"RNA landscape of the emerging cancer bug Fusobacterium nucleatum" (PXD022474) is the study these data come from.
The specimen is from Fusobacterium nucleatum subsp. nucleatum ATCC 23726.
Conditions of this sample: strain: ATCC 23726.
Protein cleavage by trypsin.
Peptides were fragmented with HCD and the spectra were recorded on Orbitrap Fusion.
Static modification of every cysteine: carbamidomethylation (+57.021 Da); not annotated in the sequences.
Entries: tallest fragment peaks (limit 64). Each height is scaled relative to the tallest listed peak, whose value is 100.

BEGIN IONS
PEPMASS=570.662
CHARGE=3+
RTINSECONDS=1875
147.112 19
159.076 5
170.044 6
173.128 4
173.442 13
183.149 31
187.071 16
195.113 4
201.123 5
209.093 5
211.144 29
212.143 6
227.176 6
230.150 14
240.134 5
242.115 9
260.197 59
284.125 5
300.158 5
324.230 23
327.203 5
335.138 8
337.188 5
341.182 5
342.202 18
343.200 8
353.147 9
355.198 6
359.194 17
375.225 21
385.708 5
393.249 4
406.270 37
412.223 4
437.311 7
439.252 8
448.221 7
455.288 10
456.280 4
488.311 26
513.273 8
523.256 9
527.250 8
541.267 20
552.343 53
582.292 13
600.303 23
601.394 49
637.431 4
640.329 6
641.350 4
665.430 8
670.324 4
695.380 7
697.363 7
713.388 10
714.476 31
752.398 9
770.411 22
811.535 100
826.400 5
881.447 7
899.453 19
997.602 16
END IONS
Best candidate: TKEPGSLGEPLLLDIK (99%)
Modified residues: none | Theoretical neutral mass: 1708.9611 Da | Explained intensity: 85% | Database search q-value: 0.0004 | Protein match: Pyruvate:ferredoxin (Flavodoxin) oxidoreductase (nifJ, A0A3P1VZP4) | Protein's organism: Fusobacterium nucleatum | Residues whose order the peaks leave open: T1-K2, P4-G5
What each peak is:
- 811.535: y7
- 260.197: y2
- 552.343: int(PLLLD)
- 601.394: y5
- 406.270: y7++
- 714.476: y6
- 183.149: int(PL-CO)
- 211.144: int(PL)
- 488.311: y4
- 324.230: int(PLL)
- 600.303: b6
- 770.411: b8
- 375.225: y3
- 541.267: int(PGSLGE)
- 899.453: b9
- 147.112: y1
- 342.202: int(LLD)
- 359.194: b3
- 187.071: int(GE)
- 997.602: y9
- 230.150: b2
- 582.292: b6-H2O
- 713.388: b7
- 455.288: int(LLLD)
- 752.398: b8-H2O
- 242.115: int(PGS)
- 513.273: b5
- 665.430: int(PLLLDI)
- 695.380: b7-H2O
- 881.447: b9-H2O
- 355.198: int(KEP)
- 212.143: b2-H2O
- 227.176: int(LL)
- 341.182: b3-H2O
- 284.125: int(EPG)
- 337.188: int(KEP-H2O)
- 159.076: int(GE-CO)
- 385.708: b8++
- 201.123: int(SL)
- 300.158: int(LGE)
- 173.128: int(SL-CO)
- 412.223: int(KEPG)